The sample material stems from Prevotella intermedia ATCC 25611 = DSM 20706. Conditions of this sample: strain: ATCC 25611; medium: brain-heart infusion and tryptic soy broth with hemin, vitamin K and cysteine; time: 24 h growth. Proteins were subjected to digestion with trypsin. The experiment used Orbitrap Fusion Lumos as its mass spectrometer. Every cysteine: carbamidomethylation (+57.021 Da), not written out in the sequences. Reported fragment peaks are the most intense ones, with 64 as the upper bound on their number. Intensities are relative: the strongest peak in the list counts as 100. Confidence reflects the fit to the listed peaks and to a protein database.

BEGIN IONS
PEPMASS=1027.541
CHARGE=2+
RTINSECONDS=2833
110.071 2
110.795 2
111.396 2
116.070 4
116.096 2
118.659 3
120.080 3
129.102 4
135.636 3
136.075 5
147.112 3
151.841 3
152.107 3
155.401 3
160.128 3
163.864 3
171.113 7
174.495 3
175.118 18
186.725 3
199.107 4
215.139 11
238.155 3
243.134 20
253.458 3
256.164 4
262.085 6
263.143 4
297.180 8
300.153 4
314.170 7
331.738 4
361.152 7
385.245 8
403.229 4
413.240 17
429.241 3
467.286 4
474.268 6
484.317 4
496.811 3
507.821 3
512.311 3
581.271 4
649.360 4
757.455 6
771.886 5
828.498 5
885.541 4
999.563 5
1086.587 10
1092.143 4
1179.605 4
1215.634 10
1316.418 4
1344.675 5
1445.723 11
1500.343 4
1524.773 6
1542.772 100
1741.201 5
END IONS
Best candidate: VE(me)LGVPTEESGNAGLLAIDR [0.85]; alternatively something else [0.15]
Elemental formula: C88H148N24O32; Theoretical neutral mass: 2053.0691 Da; Explained intensity: 66%; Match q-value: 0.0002; Order not fixed by the main ion series: V1-E2, L3-G4, G11-N12, G14-L16, I18-D19
What each peak is: internal-LG (171.113) | y1 (175.118) | internal-PT (199.107) | a2 (215.139) | b2 (243.134) | internal-AID (300.153) | internal-E(me)LG (314.170) | a4 (385.245) | y3 (403.229) | b4 (413.240) | y4 (474.268) | b5 (512.311) | y7 (757.455) | y15^2 (771.886) | y8 (828.498) | y10 (999.563) | y11 (1086.587) | y12 (1215.634) | y13 (1344.675) | y14 (1445.723) | y15-H2O (1524.773) | y15 (1542.772)